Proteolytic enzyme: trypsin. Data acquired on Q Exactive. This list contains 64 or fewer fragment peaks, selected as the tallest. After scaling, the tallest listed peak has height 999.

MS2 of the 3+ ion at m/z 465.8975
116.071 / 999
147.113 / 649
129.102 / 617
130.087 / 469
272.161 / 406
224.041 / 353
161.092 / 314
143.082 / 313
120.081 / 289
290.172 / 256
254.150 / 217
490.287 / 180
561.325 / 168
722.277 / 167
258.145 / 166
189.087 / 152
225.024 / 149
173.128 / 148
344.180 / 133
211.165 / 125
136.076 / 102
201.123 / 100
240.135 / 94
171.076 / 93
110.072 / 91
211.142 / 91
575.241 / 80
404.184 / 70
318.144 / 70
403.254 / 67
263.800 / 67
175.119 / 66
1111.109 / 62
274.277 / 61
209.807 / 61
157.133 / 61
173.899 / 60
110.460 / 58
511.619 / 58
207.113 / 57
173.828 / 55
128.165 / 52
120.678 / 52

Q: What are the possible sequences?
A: STDRDM[Oxidation]IASLE[Methyl]K
Chance of being right: 0.90

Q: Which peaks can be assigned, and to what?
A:
- y1, 147.113
- y1-H2O, 129.102
- y1-NH3, 130.087
- y2-H2O, 272.161
- a2, 161.092
- y2, 290.172
- y4, 490.287
- y5, 561.325
- b6, 722.277
- b2, 189.087
- int. SLE[Methyl], 344.180
- b2-H2O, 171.076
- b5, 575.241
- y3, 403.254

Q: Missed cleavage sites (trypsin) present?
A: 1, namely after R4.

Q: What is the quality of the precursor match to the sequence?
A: Computed m/z 465.8977, giving -0.3 ppm error.